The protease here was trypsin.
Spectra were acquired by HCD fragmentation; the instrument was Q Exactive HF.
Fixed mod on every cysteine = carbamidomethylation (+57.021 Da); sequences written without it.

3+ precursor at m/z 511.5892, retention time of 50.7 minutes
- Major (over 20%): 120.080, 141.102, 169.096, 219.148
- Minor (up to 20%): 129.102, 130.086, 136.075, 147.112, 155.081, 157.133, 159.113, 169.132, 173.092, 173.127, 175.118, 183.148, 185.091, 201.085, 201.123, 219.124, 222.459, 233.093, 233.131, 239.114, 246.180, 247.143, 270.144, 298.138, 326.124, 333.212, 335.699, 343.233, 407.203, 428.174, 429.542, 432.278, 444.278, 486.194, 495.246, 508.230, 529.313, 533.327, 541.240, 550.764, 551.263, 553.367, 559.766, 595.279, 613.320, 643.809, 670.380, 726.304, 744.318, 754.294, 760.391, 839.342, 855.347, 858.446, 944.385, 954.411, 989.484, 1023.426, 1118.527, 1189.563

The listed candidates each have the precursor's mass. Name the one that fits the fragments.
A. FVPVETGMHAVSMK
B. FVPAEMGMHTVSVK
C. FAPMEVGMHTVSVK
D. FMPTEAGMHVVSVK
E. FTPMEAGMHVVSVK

(B)

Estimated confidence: 0.99
Assigned peaks: 120.08 = imm. F, 219.15 = a2, 169.10 = internal-PA, 141.10 = internal-PA-CO, 147.11 = y1, 298.14 = internal-PAE, 130.09 = y1-NH3, 129.10 = y1-H2O, 858.45 = y8, 333.21 = y3, 533.33 = y5, 989.48 = y9, 201.09 = internal-AE, 670.38 = y6, 247.14 = b2, 1118.53 = y10, 595.28 = y11++, 173.13 = internal-TV-CO, 173.09 = internal-AE-CO, 246.18 = y2, 1189.56 = y11, 495.25 = y9++, 559.77 = y10++, 432.28 = y4, 643.81 = y12++, 429.54 = y12+++, 239.11 = internal-HT, 201.12 = internal-TV, 550.76 = y10-H2O++, 335.70 = y6++, 326.12 = internal-GMH